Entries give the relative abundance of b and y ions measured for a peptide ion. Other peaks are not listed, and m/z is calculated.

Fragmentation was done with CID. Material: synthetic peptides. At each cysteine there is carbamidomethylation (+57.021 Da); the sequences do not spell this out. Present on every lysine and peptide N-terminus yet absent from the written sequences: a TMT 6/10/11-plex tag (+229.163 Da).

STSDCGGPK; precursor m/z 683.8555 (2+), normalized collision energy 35
317.20 7 b(1)
374.20 2 y(5)²⁺
376.28 11 y(1)
418.25 7 b(2)
431.72 2 y(6)²⁺
473.33 20 y(2)
475.23 1 y(7)²⁺
505.28 6 b(3)
525.76 4 y(8)²⁺
530.35 14 y(3)
587.37 17 y(4)
620.31 100 b(4)
747.40 78 y(5)
780.34 12 b(5)
837.36 8 b(6)
862.43 10 y(6)
894.38 23 b(7)
949.46 13 y(7)
991.44 3 b(8)
1050.51 13 y(8)

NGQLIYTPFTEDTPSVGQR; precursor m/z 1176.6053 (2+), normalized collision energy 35
344.21 3 b(1)
360.20 2 y(3)
401.23 5 b(2)
459.27 3 y(4)
529.29 33 b(3)
546.30 2 y(5)
642.38 41 b(4)
643.35 27 y(6)
667.32 1 y(12)²⁺
744.40 100 y(7)
755.46 56 b(5)
859.43 12 y(8)
918.52 40 b(6)
976.49 7 y(17)²⁺
988.47 5 y(9)
1005.00 2 y(18)²⁺
1019.57 59 b(7)
1089.52 6 y(10)
1116.63 2 b(8)
1263.69 4 b(9)
1333.64 67 y(12)
1364.74 2 b(10)
1434.69 37 y(13)
1493.78 8 b(11)
1597.75 49 y(14)
1608.81 62 b(12)
1709.86 8 b(13)
1710.83 30 y(15)
1823.92 7 y(16)
1951.98 2 y(17)
1993.01 2 b(16)

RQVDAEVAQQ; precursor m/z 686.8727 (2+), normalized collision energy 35
275.14 12 y(2)
346.17 12 y(3)
386.27 10 b(1)
400.23 4 b(5)²⁺
445.24 14 y(4)
464.76 29 b(6)²⁺
514.33 82 b(2)
549.81 16 b(8)²⁺
574.28 6 y(5)
613.40 45 b(3)
645.32 31 y(6)
728.43 100 b(4)
760.35 2 y(7)
799.46 10 b(5)
928.50 22 b(6)
1027.57 20 b(7)
1098.61 22 b(8)
1226.67 4 b(9)